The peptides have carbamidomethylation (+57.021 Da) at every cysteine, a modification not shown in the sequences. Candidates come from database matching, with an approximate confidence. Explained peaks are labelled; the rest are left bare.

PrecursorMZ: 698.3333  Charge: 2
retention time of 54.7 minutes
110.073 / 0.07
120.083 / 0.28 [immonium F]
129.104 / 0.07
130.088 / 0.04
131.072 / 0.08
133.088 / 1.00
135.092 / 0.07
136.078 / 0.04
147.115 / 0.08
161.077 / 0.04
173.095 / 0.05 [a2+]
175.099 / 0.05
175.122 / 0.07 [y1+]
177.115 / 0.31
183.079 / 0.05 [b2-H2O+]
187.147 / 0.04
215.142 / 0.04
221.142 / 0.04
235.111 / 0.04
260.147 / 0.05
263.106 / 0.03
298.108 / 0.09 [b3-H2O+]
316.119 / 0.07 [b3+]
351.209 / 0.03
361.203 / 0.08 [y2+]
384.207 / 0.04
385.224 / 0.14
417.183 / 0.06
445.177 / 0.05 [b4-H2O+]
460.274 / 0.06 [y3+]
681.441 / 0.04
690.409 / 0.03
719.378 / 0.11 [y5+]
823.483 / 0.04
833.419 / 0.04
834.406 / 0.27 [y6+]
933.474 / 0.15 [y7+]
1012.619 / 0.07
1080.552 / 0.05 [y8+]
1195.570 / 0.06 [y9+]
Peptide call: EADFVN(deam)CVVWR
Match probability: 0.99
PTMs: deamidation on N6
Formula: C62H90N16O19S
Explained intensity: 35%
Backbone bonds with an ion: 8 of 10
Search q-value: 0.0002
Protein: Single-stranded DNA-binding protein (ssbA, A0A1D2M051)
Residues: 45-55
Species: Brochothrix thermosphacta
Measured neutral mass: 1394.652 Da

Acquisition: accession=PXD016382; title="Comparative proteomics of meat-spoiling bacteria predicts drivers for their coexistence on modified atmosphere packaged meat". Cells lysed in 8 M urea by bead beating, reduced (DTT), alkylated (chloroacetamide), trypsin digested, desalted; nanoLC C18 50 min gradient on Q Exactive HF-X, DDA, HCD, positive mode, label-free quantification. Conditions of this sample: material: bacterial cells; medium: meat simulation medium; time: exponential growth phase. Proteolysis was carried out with trypsin. Instrument and fragmentation method: Q Exactive HF-X, HCD.